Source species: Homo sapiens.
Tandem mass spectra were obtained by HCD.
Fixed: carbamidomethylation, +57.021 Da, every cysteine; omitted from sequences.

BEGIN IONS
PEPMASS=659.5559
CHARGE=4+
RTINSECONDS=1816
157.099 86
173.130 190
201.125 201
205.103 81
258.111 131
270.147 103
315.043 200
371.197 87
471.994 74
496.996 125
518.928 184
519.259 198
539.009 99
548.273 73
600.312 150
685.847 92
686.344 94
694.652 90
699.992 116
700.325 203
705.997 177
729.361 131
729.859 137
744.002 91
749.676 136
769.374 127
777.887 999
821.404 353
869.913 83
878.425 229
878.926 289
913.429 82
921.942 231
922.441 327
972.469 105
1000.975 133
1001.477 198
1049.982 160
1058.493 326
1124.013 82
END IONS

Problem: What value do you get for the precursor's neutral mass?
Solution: From (m/z − 1.00728) × 4 we get 2634.194 Da.

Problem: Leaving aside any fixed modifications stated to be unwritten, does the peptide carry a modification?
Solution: Modified: yes (deamidation on N6).

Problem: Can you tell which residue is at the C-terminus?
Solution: Arginine, R.

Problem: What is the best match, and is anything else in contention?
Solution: ISSTMN[+0.9840]GTSNSPSGNHQSSFANRPR (0.99)

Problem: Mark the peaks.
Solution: 777.887 [y14++], 821.404 [y15++], 922.441 [y17++ iso1], 1058.493 [y20++], 878.926 [y16++ iso1], 921.942 [y17++], 878.425 [y16++], 201.125 [b2], 1001.477 [y19++ iso1], 519.259 [y14+++ iso1], 173.130 [a2], 518.928 [y14+++], 705.997 [y20+++], 1049.982 [y20-NH3++], 600.312 [y10++], 729.859 [y13++ iso1], 749.676 [y21+++], 1000.975 [y19++], 729.361 [y13++], 769.374 [y14-NH3++], 972.469 [y18++], 270.147 [b3-H2O], 686.344 [y12++ iso1], 685.847 [y12++], 371.197 [b4-H2O], 869.913 [y16-NH3++], 1124.013 [y21++], 913.429 [y17-NH3++]